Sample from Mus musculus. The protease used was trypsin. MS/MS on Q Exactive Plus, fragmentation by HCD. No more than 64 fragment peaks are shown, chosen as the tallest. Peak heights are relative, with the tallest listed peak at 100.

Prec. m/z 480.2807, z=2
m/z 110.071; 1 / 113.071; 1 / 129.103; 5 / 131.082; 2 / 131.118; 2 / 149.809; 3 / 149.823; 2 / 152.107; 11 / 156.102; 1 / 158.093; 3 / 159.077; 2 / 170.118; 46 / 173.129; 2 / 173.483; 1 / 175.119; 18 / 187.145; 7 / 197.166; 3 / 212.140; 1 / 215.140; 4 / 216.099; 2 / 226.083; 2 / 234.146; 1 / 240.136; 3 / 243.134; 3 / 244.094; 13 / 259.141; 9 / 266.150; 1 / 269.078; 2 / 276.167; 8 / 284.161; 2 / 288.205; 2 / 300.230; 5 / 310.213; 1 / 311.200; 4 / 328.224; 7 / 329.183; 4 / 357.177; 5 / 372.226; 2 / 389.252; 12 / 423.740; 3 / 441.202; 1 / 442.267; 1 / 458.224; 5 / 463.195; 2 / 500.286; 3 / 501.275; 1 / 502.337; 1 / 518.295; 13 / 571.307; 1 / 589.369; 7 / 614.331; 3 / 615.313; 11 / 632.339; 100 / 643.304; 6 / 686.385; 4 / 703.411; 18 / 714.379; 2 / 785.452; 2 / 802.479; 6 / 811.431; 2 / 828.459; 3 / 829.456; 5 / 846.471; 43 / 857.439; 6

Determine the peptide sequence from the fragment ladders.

With m/z 480.2807 and charge 2+, the precursor has a neutral mass of 958.547 Da.

y ladder from the C-terminus, baseline water + proton = 19.018:
y1 175.119: +156.101 = R
y2 276.167: +101.048 = T
y3 389.252: +113.085 = L/I
y4 518.295: +129.043 = E
y5 632.339: +114.044 = N
y? 846.471: +214.132 = a gap (could be L/I + T, in either order)
From the last y ion to the intact peptide (MH+): 113.08 = L/I

b series from the N-terminal end, starting value H+ (1.007):
b? 328.224: +327.217 = a gap that this step does not resolve
b? 442.267: +114.043 = N
b? 571.307: +129.040 = E
The gap from the last b ion to the whole peptide (MH+, less water) is 370.24, which corresponds to a gap that this step does not resolve

From these steps alone: L<214.132>NELTR. I and L are not distinguished.

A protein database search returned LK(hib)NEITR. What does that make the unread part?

K(hib) accounts for the 214.132 gap (calc. 214.132).
Total: 958.545 Da calculated, 958.547 Da from the precursor.

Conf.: probable
Peak identities:
mz,ion
175.119,y1
276.167,y2
389.252,y3
518.295,y4
632.339,y5
846.471,y6
423.740,y6^2
328.224,b2
442.267,b3
571.307,b4
158.093,y1-NH3
259.141,y2-NH3
372.226,y3-NH3
500.286,y4-H2O
614.331,y5-H2O
615.313,y5-NH3
828.459,y6-H2O
310.213,b2-H2O
311.200,b2-NH3
300.230,a2
187.145,internal IT-CO
215.140,internal IT
216.099,internal NE-CO
226.083,internal NE-H2O
243.134,internal EI
244.094,internal NE
329.183,internal K(hib)N
357.177,internal NEI
458.224,internal K(hib)NE